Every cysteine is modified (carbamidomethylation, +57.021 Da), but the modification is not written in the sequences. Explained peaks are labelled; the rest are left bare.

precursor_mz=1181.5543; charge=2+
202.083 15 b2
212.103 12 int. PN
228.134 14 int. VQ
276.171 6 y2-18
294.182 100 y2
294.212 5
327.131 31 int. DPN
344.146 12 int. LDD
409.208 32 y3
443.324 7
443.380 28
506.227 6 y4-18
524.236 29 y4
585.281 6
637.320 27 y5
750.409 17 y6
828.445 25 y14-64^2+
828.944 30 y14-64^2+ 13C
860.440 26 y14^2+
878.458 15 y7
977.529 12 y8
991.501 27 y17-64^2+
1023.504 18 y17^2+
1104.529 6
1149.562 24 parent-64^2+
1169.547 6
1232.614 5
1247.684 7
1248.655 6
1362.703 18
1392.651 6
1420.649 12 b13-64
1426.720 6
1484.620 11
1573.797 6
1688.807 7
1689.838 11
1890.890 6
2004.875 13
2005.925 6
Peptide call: NSDPNDPNREM[Oxidation]VVQLLDDFK
Confidence: firm, 99%
Other candidates: n/a
PTMs: oxidation on M11
Calculated monoisotopic mass: 2361.0907 Da
Precursor mass error: +1.4 ppm
Bonds covered: 10 of 19
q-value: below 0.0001
Precursor neutral mass: 2361.094 Da
Residues the ladder does not order: N1-S2, P4-D6, P7-V12, F19-K20

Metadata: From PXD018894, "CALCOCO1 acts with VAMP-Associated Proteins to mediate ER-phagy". The origin of the sample is Homo sapiens. Sample details: strain: Flp-In T-REx HEK293; material: cell lysate; genotype: stable expression of EGFP-CALCOCO1; treatment: bait: EGFP-CALCOCO1; extract: GFP immunoprecipitate. The protease used was trypsin. MS2 spectra: HCD, acquired on Q Exactive.